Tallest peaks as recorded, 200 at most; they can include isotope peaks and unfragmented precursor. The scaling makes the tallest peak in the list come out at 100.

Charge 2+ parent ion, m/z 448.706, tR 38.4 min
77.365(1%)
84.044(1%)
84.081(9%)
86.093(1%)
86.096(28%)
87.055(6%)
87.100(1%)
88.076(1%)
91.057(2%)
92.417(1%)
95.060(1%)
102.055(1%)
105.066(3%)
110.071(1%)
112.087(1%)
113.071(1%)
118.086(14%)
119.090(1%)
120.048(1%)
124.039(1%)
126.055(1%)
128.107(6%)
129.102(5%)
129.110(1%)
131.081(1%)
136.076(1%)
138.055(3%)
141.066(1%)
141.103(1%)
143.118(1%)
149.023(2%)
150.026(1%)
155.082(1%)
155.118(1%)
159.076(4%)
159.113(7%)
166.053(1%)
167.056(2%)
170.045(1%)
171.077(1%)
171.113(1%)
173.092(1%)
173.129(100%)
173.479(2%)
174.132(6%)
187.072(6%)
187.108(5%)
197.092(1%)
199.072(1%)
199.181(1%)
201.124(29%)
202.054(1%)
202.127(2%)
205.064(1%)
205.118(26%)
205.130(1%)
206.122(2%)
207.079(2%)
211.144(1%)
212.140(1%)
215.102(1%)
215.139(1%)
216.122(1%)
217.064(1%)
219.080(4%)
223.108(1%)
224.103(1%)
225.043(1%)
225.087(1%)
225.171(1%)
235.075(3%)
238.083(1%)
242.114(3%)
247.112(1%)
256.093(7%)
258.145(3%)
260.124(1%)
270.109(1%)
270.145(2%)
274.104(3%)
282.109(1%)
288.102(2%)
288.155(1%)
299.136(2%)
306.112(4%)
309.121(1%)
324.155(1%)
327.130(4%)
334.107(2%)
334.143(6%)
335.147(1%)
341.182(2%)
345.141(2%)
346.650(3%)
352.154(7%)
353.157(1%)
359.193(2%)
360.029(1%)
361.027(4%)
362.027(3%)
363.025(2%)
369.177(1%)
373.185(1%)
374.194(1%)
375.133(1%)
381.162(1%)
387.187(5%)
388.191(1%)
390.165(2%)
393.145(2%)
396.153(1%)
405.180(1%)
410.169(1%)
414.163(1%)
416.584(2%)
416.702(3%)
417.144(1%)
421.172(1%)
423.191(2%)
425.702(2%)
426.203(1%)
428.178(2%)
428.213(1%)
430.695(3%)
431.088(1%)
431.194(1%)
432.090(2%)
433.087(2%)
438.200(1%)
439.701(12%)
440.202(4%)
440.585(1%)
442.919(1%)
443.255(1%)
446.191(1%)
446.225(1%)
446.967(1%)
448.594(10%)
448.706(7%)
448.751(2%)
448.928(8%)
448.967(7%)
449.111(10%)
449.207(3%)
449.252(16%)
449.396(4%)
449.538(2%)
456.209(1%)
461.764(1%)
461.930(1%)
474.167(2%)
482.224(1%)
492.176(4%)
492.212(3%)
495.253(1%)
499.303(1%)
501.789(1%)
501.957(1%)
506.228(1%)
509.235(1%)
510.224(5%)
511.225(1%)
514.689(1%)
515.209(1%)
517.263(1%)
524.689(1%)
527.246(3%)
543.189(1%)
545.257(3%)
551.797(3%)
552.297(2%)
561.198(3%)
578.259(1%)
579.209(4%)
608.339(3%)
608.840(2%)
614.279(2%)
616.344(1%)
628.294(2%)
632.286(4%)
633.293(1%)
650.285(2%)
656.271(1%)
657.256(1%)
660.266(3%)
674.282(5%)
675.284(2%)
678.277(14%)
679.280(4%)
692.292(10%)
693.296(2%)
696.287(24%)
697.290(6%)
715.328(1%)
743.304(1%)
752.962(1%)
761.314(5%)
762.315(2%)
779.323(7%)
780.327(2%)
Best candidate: SIGESAM[Oxidation]SV [99%]
Modified residues: oxidation on M7; Bonds covered: 7 of 8; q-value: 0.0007; Taxon: Homo sapiens; Neutral mass: 895.397 Da
Fragment matches: 118.086: y1 | 205.118: y2 | 352.154: y3 | 423.191: y4 | 510.224: y5 | 696.287: y7 | 201.124: b2 | 258.145: b3 | 387.187: b4 | 545.257: b6 | 692.292: b7 | 779.323: b8 | 187.108: y2-H2O | 288.155: y3-CH4SO | 334.143: y3-H2O | 405.180: y4-H2O | 446.225: y5-CH4SO | 492.212: y5-H2O | 632.286: y7-CH4SO | 678.277: y7-H2O | 369.177: b4-H2O | 456.209: b5-H2O | 527.246: b6-H2O | 628.294: b7-CH4SO | 674.282: b7-H2O | 715.328: b8-CH4SO | 761.314: b8-H2O | 173.129: a2 | 359.193: a4 | 517.263: a6 | 439.701: parent-H2O^2 | 448.706: parent^2 | 131.081: internal SA-CO | 141.066: internal SA-H2O | 143.118: internal IG-CO | 159.076: internal SA | 171.113: internal IG | 187.072: internal GE | 207.079: internal M[Oxidation]S-CO | 217.064: internal M[Oxidation]S-H2O | 219.080: internal AM[Oxidation] | 235.075: internal M[Oxidation]S | 256.093: internal GES-H2O | 274.104: internal GES | 288.102: internal SAM[Oxidation]-H2O | 306.112: internal SAM[Oxidation] | 345.141: internal GESA | 393.145: internal SAM[Oxidation]S | 84.044: imm(E-H2O) | 86.096: imm(L/I) | 102.055: imm(E) | 87.100: imm(L/I)+i | 119.090: y1+i | 174.132: a2+i | 202.127: b2+i | 206.122: y2+i | 335.147: y3-H2O+i | 353.157: y3+i | 388.191: b4+i | 440.202: parent-H2O^2+i | 511.225: y5+i | 633.293: y7-CH4SO+i | 675.284: b7-H2O+i | 679.280: y7-H2O+i | 693.296: b7+i | 697.290: y7+i | 762.315: b8-H2O+i | 780.327: b8+i

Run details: This one is from Homo sapiens. Recorded for this sample: run type: fraction series; strain: SK-N-MC expressing HLA-A*02:01; material: cells; health: Ewing sarcoma; treatment: interferon gamma; dose: 100 IU/mL; time: 24 h; extract: HLA class I peptides (bb7.2 immunoprecipitation); fraction: 5. The peptides were not produced by a protease digestion step. Instrument = Orbitrap Fusion; fragmentation = HCD.